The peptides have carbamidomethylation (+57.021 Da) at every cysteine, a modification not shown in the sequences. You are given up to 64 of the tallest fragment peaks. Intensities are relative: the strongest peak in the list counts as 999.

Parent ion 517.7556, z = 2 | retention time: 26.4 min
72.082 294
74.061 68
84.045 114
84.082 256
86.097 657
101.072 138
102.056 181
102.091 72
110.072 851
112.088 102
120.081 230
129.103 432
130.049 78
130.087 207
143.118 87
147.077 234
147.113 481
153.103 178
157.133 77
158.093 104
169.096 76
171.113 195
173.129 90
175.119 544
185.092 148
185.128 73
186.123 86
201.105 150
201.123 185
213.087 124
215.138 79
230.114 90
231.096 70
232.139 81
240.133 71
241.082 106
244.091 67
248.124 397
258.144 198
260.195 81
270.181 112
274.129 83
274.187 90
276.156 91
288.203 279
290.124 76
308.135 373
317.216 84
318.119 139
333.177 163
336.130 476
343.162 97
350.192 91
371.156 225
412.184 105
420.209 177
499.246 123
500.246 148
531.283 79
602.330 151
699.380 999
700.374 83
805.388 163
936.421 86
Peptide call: [Gln->pyro-Glu]-QSHPANELR (99%)
Modified residues: cyclisation to pyroglutamate on the N-terminus
Elemental formula: C43H67N15O15
Calculated monoisotopic mass: 1033.4941 Da
Matched intensity: 44%
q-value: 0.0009
Protein: Ras GTPase-activating protein-binding protein gtbp-1 (gtbp-1, Q21351)
Observed mass: 1033.497 Da
Residues whose order the peaks leave open: Q1-H3, N6-E7
Explained peaks: 84.05: a1+; 86.10: Imm-L/I; 101.07: Imm-Q; 102.06: Imm-E; 110.07: Imm-H; 112.09: Imm-R-NH3; 158.09: y1-NH3+; 175.12: y1+; 288.20: y2+; 308.14: a3+; 318.12: b3-H2O+; 336.13: b3+; 350.19: y6++; 412.18: internal PANE; 531.28: y4+; 602.33: y5+; 699.38: y6+

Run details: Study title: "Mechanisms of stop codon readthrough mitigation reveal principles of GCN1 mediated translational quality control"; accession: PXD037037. Species in the dataset: Caenorhabditis elegans and Homo sapiens. Digestion was done with trypsin. Acquired on Q Exactive HF with HCD.